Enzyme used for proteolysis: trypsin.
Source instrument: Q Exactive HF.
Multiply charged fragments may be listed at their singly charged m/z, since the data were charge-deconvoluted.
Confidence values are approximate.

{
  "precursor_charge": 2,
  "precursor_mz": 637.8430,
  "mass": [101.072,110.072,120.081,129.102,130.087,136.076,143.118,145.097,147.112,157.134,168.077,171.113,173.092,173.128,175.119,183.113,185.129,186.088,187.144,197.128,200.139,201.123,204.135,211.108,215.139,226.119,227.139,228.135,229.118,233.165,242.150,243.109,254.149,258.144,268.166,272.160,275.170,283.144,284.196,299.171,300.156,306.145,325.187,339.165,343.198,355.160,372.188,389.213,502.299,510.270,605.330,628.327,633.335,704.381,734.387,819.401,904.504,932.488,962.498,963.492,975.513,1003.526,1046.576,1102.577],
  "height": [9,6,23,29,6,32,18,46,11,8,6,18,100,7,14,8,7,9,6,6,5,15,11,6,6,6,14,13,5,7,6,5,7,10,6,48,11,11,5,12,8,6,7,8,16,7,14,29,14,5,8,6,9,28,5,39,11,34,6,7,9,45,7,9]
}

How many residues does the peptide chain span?
It contains 12 residues.

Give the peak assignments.
| m/z | ion |
|---|---|
| 147.112 | y1+ +K |
| 275.170 | y2+ +Q |
| 389.213 | y3+ +N |
| 502.299 | y4+ +L |
| 633.335 | y5+ +M |
| 704.381 | y6+ +A |
| 819.401 | y7+ +D |
| 932.488 | y8+ +L |
| 1003.526 | y9+ +A |
| 1102.577 | y10+ +V |
| 173.092 | b2+ +TA |
| 272.160 | b3+ +V |
| 343.198 | b4+ +A |
| 129.102 | y1-H2O+ |
| 130.087 | y1-NH3+ |
| 258.144 | y2-NH3+ |
| 372.188 | y3-NH3+ |
| 254.149 | b3-H2O+ |
| 325.187 | b4-H2O+ |
| 145.097 | a2+ |
| 143.118 | int(AV-CO) |
| 157.134 | int(AL-CO) |
| 171.113 | int(AV) |
| 185.129 | int(AL) |
| 200.139 | int(LN-CO) |
| 201.123 | int(LD-CO) |
| 228.135 | int(LN) |
| 229.118 | int(LD) |
| 242.150 | int(AVA) |
| 243.109 | int(NQ) |
| 284.196 | int(VAL) |
| 300.156 | int(ALD) |
| 101.072 | imm. Q |

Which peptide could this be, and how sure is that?
TAVALDAMLNQK
Confidence: almost certain
Other candidates: n/a

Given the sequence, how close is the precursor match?
The calculated m/z comes out at 637.8423, for an error of +1.1 ppm.